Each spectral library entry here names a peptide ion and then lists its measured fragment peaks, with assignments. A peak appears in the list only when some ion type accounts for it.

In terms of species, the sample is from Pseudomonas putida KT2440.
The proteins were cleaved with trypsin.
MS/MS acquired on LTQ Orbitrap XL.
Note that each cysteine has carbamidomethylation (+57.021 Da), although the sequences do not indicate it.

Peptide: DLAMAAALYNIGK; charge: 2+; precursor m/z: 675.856
104.05  8% "immonium M"
129.10  37% "y1-H2O"
130.09  4% "y1-NH3"
136.08  4% "immonium Y"
147.11  17% "y1"
201.12  83% "a2"
203.09  4% "internal AM"
204.13  9% "y2"
229.12  100% "b2"
300.15  89% "b3"
431.26  15% "y4"
594.32  16% "y5"
707.41  14% "y6"
778.44  22% "y7"
849.48  40% "y8"
920.51  41% "y9"
1051.57  10% "y10"
1122.60  4% "y11"
Match confidence: 99%

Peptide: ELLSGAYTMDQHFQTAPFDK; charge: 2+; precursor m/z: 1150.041
215.14  18% "a2"
243.13  28% "b2"
506.26  100% "y4"
577.30  5% "y5"
678.35  5% "y6"
953.48  5% "y8"
972.43  18% "y17²⁺"
1028.98  5% "y18²⁺"
1090.53  10% "y9"
1141.05  41% "prec-H2O²⁺"
1218.58  4% "y10"
1333.59  10% "y11"
1464.65  6% "y12"
1565.71  29% "y13"
1728.75  19% "y14"
1793.81  9% "b16"
1856.82  5% "y16"
Match confidence: 99%